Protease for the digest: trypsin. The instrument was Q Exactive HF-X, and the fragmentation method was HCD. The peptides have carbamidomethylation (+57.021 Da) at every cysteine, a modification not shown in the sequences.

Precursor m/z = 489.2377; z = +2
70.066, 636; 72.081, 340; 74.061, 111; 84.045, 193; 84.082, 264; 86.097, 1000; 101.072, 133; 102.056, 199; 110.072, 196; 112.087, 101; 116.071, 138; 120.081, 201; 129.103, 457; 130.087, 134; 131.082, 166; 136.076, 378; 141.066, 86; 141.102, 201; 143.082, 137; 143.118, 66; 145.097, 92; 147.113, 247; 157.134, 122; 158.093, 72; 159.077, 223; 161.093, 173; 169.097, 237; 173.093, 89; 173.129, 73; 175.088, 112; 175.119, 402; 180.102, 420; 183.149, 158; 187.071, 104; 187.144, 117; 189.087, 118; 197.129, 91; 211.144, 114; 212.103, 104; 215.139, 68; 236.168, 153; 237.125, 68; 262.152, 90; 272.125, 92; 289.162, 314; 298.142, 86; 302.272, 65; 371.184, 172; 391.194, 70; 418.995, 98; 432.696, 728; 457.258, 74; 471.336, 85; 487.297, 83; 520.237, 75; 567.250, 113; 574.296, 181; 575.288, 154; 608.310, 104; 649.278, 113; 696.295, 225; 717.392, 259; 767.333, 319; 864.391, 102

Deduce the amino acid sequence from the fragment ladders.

Precursor neutral mass is 976.461 Da (m/z 489.2377, charge state 2+).

Series: y; read from: C-terminus; start: water plus a proton (19.018):
y1 175.119: +156.101 = R
y2 289.162: +114.043 = N
y4 567.250: +278.088 = tentatively D + Y, or M + M(+15.99), order unknown
y5 696.295: +129.045 = E
y6 767.333: +71.038 = A
y7 864.391: +97.058 = P
Last y ion to whole peptide (MH+): 113.08 = L/I

Combined: LPAE<278.088>NR. These steps give only the mass of each gap. L = Leu or Ile.

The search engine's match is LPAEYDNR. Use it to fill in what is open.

278.088 = YD (calculated 278.090)
Its calculated mass is 976.461 Da, and the precursor gives 976.461.

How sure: high
Explained peaks: [(70.066, "imm. P"), (84.045, "imm. E-H2O"), (86.097, "imm. L/I"), (102.056, "imm. E"), (112.087, "imm. R-NH3"), (136.076, "imm. Y"), (158.093, "y1-NH3"), (175.119, "y1"), (183.149, "a2"), (211.144, "b2"), (289.162, "y2"), (298.142, "int(PAE)"), (432.696, "y7++"), (567.250, "y4"), (696.295, "y5"), (767.333, "y6"), (864.391, "y7")]